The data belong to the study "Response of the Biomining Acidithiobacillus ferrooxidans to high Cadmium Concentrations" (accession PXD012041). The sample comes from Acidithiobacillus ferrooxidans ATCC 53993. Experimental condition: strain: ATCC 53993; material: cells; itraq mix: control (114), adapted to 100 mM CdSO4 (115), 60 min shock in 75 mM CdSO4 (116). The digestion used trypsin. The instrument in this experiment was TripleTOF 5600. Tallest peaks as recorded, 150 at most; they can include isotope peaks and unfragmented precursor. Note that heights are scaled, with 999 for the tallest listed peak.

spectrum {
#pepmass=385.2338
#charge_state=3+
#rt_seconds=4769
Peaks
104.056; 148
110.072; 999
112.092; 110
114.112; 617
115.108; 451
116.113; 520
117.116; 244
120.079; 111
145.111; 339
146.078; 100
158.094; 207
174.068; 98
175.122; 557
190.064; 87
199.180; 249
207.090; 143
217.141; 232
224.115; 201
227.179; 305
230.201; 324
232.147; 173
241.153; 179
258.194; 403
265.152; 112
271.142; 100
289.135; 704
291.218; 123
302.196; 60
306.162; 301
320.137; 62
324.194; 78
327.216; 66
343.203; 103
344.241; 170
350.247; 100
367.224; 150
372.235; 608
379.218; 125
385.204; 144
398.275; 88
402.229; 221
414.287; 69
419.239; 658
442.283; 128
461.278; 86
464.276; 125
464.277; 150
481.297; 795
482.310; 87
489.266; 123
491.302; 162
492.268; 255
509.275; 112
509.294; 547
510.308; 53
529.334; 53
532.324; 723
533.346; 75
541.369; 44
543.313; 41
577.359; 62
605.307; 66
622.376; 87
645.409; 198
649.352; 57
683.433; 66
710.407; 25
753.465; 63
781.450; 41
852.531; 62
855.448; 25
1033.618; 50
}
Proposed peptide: (itraq4)-LNHLIIMR
Conf.: 99%
Molecular formula: C49[13C]3H92N15[15N]O11S | Calculated mass: 1152.6923 Da | Precursor error: -11.0 ppm | Bond coverage: 6 of 7 | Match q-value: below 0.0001 | Protein match: Uncharacterized protein (DN052_10295, A0A2W1K275) | Protein positions: 42-49 | Organism: Acidithiobacillus ferrooxidans | Order not fixed by the main ion series: M7-R8
Explained peaks: {"306.162": "y2", "419.239": "y3", "532.324": "y4", "645.409": "y5", "258.194": "b1", "372.235": "b2", "509.294": "b3", "622.376": "b4", "158.094": "y1-NH3", "289.135": "y2-NH3", "492.268": "b3-NH3", "230.201": "a1", "344.241": "a2", "481.297": "a3", "110.072": "immonium H", "114.112": "reporter", "115.108": "reporter", "116.113": "reporter", "117.116": "reporter"}